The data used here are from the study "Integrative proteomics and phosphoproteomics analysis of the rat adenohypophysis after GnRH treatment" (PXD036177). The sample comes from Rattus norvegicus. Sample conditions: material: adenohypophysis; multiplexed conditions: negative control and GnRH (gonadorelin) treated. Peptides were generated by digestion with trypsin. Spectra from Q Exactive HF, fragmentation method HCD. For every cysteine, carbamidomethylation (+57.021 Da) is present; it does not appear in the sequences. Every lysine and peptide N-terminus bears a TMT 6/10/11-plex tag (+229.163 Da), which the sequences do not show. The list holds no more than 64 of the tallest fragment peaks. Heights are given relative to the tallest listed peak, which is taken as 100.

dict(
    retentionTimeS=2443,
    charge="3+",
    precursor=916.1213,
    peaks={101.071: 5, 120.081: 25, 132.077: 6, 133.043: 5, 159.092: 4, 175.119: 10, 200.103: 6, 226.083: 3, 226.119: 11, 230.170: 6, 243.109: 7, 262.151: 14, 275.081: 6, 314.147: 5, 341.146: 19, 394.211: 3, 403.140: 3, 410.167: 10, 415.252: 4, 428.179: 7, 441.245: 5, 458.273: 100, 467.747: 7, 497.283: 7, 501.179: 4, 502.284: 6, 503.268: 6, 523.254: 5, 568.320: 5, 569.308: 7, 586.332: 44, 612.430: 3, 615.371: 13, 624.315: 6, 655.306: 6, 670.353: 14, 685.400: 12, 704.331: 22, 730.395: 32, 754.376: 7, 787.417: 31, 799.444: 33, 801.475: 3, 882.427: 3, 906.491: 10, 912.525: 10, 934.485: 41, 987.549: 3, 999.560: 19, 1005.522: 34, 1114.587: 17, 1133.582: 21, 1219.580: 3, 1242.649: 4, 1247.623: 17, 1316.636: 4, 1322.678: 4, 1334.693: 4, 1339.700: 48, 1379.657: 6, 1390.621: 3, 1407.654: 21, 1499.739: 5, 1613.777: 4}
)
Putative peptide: ANSLDGFAQNCPQDSINVQPVSR, secure, 99%
Chemical formula: C112[13C]4H185N34[15N]O40S; Share of listed intensity explained: 87%; Backbone bonds with an ion: 20 of 22; From protein: A-kinase anchor protein SPHKAP (Sphkap, P0C6C0); Order not fixed by the main ion series: A1-N2, P20-V21
Fragment ions: {"Q immonium": 101.071, "F immonium": 120.081, "C(cam) immonium": 133.043, "y1": 175.119, "int. AQ": 200.103, "int. PQ": 226.119, "cleaved tag": 230.170, "int. QN": 243.109, "y2": 262.151, "int. NC": 275.081, "int. AQN": 314.147, "int. PQD": 341.146, "int. QNC": 403.140, "b2": 415.252, "int. PQDS": 428.179, "y4-NH3": 441.245, "y4": 458.273, "int. CPQD": 501.179, "b3": 502.284, "y5-H2O": 568.320, "y5-NH3": 569.308, "y5": 586.332, "b4": 615.371, "int. PQDSIN": 655.306, "y12(2+)": 670.353, "y6": 685.400, "b5": 730.395, "b6": 787.417, "y7": 799.444, "a7": 906.491, "y8": 912.525, "b7": 934.485, "y9": 999.560, "b8": 1005.522, "y10": 1114.587, "b9": 1133.582, "y11": 1242.649, "b10": 1247.623, "y12-NH3": 1322.678, "y12": 1339.700, "a11": 1379.657, "b11-NH3": 1390.621, "b11": 1407.654, "y13": 1499.739, "y14": 1613.777}